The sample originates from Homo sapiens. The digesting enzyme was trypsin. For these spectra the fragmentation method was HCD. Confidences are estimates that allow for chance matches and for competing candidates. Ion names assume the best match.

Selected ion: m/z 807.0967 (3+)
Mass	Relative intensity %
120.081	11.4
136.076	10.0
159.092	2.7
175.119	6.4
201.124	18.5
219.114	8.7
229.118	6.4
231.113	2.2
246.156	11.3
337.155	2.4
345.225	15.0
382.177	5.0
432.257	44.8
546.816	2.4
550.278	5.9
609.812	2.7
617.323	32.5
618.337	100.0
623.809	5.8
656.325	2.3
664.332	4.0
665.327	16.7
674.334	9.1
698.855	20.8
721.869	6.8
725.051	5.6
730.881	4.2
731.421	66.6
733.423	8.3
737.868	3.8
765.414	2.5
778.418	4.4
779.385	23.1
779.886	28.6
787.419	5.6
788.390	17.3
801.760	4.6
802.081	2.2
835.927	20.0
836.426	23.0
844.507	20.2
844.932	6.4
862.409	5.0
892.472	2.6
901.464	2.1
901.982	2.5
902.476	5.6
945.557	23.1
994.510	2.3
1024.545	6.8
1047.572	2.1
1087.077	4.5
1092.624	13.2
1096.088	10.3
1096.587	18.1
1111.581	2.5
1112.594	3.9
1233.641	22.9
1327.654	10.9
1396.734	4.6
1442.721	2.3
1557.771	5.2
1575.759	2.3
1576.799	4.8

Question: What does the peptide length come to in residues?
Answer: Residues: 21.

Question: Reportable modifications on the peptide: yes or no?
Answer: Nope.

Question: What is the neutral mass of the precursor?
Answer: 2418.268 Da, found by subtracting 1.00728 from the m/z and multiplying the difference by 3.

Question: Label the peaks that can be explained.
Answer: y1 175.12; y2 246.16; y3 345.23; y4 432.26; y5 618.34; y6 731.42; y7 844.51; y8 945.56; y9 1092.62; y9++ 546.82; y19++ 1096.09; b2 229.12; b9 1024.55; b10 1111.58; b12 1327.65; b12++ 664.33; b13++ 737.87; b14 1575.76; b14++ 788.39; b15++ 844.93; b16++ 901.46; b17++ 994.51; y19-H2O++ 1087.08; b14-H2O 1557.77; b14-H2O++ 779.39; b15-H2O++ 835.93; b16-H2O++ 892.47; a2 201.12; immonium F 120.08; immonium W 159.09; b14-H2O++ 13C 779.89; b15-H2O++ 13C 836.43; y19++ 13C 1096.59

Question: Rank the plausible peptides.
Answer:
1. DLPFVTHTLSSEFTILWSVAR | very strong

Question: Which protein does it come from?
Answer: Putative protein CASTOR3P (CASTOR3P, Q8NAP1), residues 142 to 162.